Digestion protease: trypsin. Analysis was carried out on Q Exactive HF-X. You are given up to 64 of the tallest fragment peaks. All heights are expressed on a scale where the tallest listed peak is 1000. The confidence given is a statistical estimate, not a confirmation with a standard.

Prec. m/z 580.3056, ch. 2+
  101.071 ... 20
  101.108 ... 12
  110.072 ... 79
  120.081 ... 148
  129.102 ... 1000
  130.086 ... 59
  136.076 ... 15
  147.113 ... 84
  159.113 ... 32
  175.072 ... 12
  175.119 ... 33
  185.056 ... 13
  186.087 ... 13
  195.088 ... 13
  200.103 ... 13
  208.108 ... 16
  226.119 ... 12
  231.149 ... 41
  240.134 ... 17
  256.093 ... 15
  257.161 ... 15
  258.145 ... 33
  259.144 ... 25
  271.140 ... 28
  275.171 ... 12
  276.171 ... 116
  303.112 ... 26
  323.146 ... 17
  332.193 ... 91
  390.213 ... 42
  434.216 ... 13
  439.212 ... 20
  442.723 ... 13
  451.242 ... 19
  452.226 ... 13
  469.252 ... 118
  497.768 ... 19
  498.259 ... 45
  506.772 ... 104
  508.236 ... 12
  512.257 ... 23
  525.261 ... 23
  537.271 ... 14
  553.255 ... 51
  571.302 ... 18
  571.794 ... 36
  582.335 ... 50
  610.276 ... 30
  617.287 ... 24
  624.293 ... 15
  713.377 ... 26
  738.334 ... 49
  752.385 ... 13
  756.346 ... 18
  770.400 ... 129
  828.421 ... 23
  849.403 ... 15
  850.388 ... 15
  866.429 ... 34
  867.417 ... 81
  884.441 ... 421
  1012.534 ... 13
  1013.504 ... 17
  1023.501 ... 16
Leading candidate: FKNGMLHGQK - 99%
PTMs: none
Elemental formula: C51H82N16O13S
Intensity explained: 80%
Bonds covered: 9 of 9
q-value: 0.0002
Stretches of unproven order: none
Peak identities:
  129.10 y1-H2O
  884.44 y8
  120.08 immonium F
  770.40 y7
  469.25 y4
  276.17 b2
  506.77 y9(2+)
  332.19 y3
  147.11 y1
  110.07 immonium H
  130.09 y1-NH3
  582.34 y5
  498.26 y9-NH3(2+)
  390.21 b3
  571.79 precursor-NH3(2+)
  258.15 y2-NH3
  303.11 int. NGM
  713.38 y6
  259.14 b2-NH3
  828.42 b7
  439.21 int. GMLH
  101.07 immonium Q
  451.24 y4-H2O
  571.30 precursor-H2O(2+)
  1013.50 b9
  323.15 int. HGQ
  257.16 y2-H2O
  434.22 b8-H2O(2+)
  195.09 int. HG
  1012.53 y9
  442.72 y8(2+)
  452.23 y4-NH3
  186.09 int. GQ
  275.17 y2
  101.11 immonium K